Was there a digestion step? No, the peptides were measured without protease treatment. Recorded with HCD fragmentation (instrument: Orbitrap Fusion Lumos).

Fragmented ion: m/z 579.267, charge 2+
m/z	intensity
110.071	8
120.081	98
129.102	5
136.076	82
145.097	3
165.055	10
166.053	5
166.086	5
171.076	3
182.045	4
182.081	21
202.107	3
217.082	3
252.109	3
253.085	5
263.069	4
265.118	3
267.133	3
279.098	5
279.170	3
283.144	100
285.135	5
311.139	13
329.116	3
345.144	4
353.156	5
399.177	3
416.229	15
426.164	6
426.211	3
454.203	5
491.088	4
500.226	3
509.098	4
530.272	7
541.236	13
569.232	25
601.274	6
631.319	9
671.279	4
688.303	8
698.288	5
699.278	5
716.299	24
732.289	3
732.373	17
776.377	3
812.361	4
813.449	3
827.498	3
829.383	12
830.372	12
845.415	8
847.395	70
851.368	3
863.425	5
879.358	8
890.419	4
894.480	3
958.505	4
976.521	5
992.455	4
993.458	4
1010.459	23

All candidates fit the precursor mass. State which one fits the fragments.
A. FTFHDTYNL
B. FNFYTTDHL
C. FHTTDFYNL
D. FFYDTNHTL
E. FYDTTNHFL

Answer: E, FYDTTNHFL.

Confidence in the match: 99%
Peak assignments:
110.071: imm(H)
120.081: imm(F)
136.076: imm(Y)
217.082: internal DT
252.109: internal NH
279.098: internal YD
279.170: y2+
283.144: a2+
285.135: internal HF
311.139: b2+
353.156: internal TNH
399.177: internal NHF
416.229: y3+
426.164: b3+
454.203: internal TTNH
500.226: internal TNHF
530.272: y4+
631.319: y5+
732.373: y6+
829.383: y7-H2O+
830.372: y7-NH3+
847.395: y7+
851.368: a7+
879.358: b7+
992.455: y8-H2O+
993.458: y8-H2O+ 13C
1010.459: y8+